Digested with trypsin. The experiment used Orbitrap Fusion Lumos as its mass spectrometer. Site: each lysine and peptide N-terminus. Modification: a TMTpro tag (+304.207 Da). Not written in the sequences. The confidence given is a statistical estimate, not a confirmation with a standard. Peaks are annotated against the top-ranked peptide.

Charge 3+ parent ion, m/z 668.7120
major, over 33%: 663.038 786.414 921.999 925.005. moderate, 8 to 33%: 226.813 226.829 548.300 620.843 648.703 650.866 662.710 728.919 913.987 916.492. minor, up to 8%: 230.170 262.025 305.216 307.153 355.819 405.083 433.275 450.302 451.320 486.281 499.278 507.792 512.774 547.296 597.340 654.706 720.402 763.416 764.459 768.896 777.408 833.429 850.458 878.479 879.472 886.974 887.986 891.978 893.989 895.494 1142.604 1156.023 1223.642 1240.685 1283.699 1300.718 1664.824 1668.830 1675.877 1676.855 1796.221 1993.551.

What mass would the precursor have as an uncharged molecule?
First m/z − 1.00728, then × 3: 2003.114 Da.

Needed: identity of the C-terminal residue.
Lysine, K.

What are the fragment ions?
intact tag 305.216 | b1 433.275 | y1 451.320 | y10³⁺ 486.281 | b6-NH3²⁺ 499.278 | b6²⁺ 507.792 | b2 548.300 | b8²⁺ 620.843 | y9²⁺ 650.866 | precursor-H2O³⁺ 662.710 | precursor-NH3³⁺ 663.038 | y10-NH3²⁺ 720.402 | y10²⁺ 728.919 | y4 764.459 | b11-NH3²⁺ 768.896 | b11²⁺ 777.408 | b8-NH3 1223.642 | b8 1240.685 | y9-NH3 1283.699 | y9 1300.718

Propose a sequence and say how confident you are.
QDRGPRPEGQQK
Match confidence: very strong